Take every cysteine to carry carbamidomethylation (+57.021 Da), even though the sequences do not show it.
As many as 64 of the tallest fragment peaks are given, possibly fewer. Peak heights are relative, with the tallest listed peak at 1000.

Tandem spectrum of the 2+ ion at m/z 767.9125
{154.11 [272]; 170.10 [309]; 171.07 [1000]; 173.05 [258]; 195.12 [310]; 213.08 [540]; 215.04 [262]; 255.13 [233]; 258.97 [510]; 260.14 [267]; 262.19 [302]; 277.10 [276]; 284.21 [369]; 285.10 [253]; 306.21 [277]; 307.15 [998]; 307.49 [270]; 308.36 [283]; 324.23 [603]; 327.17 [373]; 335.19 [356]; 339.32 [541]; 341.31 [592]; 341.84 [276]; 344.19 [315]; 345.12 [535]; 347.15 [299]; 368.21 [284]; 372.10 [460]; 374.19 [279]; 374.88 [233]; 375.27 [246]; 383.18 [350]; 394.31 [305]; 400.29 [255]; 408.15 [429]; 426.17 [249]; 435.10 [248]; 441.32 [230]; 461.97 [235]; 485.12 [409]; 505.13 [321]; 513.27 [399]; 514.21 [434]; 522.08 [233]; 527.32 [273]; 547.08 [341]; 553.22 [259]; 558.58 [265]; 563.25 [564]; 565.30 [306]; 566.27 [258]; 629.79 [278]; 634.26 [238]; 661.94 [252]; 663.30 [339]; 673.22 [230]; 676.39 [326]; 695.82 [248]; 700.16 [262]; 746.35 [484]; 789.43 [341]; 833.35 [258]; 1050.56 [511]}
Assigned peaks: {"y5": 563.25, "y6 +I": 676.39, "y7 +L": 789.43, "y9 +NF": 1050.56, "b2 +(-17.03)-QM(+15.99)": 258.97, "b3 +L": 372.10, "b4 +I": 485.12, "b6 +NF": 746.35, "a3": 344.19}
First choice: (-17.03)-QM(+15.99)LINFLISLESK
Certainty: 99%
Next best: none
Modifications: cyclisation to pyroglutamate on the N-terminus and oxidation on M2; Formula: C70H115N15O21S; Calculated mass: 1533.8113 Da; Precursor mass error: -0.5 ppm; Bonds covered: 6 of 12; Protein match: Phospholipase/Carboxylesterase (Tery_2641, Q111I8); Location: 80-92; Species: Trichodesmium erythraeum; Observed mass: 1533.810 Da

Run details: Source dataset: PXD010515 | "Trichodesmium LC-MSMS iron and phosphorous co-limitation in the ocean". Material from Trichodesmium erythraeum IMS101 was analysed. Recorded for this sample: strain: IMS101. The peptides result from digestion with trypsin. Which instrument? Orbitrap Fusion. Expect fragment mass errors of up to 0.5 m/z.